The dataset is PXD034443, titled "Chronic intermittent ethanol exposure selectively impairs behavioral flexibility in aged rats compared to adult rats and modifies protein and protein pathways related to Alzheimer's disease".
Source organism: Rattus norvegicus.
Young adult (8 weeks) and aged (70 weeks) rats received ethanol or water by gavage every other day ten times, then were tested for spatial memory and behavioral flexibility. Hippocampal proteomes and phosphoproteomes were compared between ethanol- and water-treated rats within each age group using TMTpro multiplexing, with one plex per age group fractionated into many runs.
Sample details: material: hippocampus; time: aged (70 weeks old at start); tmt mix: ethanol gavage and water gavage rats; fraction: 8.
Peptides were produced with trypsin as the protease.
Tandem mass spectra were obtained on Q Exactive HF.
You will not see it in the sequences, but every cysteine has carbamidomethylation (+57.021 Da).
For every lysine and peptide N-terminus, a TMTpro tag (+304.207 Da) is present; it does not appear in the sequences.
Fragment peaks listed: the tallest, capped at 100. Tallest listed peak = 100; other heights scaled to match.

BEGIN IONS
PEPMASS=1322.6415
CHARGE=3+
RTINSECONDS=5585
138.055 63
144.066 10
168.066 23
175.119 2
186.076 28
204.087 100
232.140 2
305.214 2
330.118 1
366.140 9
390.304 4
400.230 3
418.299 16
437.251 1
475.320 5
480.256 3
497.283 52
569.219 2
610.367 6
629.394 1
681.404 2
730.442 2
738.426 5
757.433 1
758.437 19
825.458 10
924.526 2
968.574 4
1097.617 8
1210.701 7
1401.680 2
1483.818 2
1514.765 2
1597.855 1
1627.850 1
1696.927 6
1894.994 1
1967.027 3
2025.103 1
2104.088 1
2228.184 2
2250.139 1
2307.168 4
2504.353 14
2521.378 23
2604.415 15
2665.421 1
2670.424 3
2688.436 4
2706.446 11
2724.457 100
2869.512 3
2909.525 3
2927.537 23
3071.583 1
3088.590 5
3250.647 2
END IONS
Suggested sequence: IGPGEPLELLCNVSGALPPAGR, glycosylated (about 1445 Da of glycan, composition uncertain) (0.90)
Measured neutral mass: 3964.903 Da
Annotated peaks:
Y1	2724.457
oxonium HexNAc	204.087
oxonium HexNAc fragment	138.055
y5	497.283
oxonium HexNAc-H2O	186.076
Y0	2521.378
Y2	2927.537
oxonium HexNAc-2H2O	168.066
b5	758.437
b1	418.299
oxonium HexNAc fragment	144.066
y9	825.458
oxonium HexHexNAc	366.140
b8	1097.617
b9	1210.701
y6	610.367
b13	1696.927
y8	738.426
b2	475.320
b7	968.574
a1	390.304
y5-NH3	480.256
y4	400.230
y2	232.140
y10	924.526
a5	730.442
cleaved tag	305.214
b11	1483.818
y7	681.404
y1	175.119
b16-NH3	1894.994
b4	629.394
y21	2104.088
b17	2025.103
b12	1597.855